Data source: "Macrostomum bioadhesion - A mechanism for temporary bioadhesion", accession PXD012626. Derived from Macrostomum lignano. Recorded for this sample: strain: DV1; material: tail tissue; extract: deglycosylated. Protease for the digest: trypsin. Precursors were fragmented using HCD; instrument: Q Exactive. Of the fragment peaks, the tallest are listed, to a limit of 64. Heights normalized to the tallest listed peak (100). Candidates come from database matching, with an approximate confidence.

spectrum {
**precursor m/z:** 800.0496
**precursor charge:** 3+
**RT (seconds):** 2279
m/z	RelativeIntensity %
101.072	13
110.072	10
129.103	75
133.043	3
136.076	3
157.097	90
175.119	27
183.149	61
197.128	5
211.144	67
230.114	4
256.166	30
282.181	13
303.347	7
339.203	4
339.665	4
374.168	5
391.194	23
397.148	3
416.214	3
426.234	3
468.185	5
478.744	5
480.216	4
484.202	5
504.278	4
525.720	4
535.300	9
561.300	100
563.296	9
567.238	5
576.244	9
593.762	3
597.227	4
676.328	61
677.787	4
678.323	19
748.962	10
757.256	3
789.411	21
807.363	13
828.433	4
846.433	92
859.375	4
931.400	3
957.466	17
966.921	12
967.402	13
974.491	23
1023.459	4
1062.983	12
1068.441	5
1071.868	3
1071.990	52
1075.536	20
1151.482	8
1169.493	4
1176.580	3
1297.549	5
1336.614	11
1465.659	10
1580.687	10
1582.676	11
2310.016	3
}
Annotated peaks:
ion	m/z
y5	561.300
y8	846.433
b2	157.097
a2	129.103
int(PL)	211.144
int(PL-CO)	183.149
y6	676.328
y20^2	1071.990
b3	256.166
y1	175.119
y9	974.491
y3	391.194
y7	789.411
y10	1075.536
y9-NH3	957.466
immonium Q	101.072
int(PLA)	282.181
y18^2	966.921
y20-H2O^2	1062.983
y12	1336.614
y14	1580.687
immonium H	110.072
y13	1465.659
int(PLAGSH)	563.296
y9-H2O^2	478.744
y3-NH3	374.168
int(VP)	197.128
int(PLAG)	339.203
int(TQ)	230.114
y4	504.278
y19^2	1023.459
y15^2	859.375
int(GSHD)	397.148
int(PLAGS)	426.234
y17^2	931.400
immonium C(cam)	133.043
y11	1176.580
ID: GVVPLAGSHDEC[Carbamidomethyl]TTQGLDGLSER (secure)
PTMs: carbamidomethylation on C12
Elemental formula: C98H160N30O38S
Explained intensity: 84%
Backbone bonds with an ion: 19 of 22
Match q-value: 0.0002
Protein: Fructose-bisphosphate aldolase (A0A1I8GQU2)
Position in protein: 112-134
Species: Macrostomum lignano
Order not fixed by the main ion series: G1-V2, G7-S8, S21-E22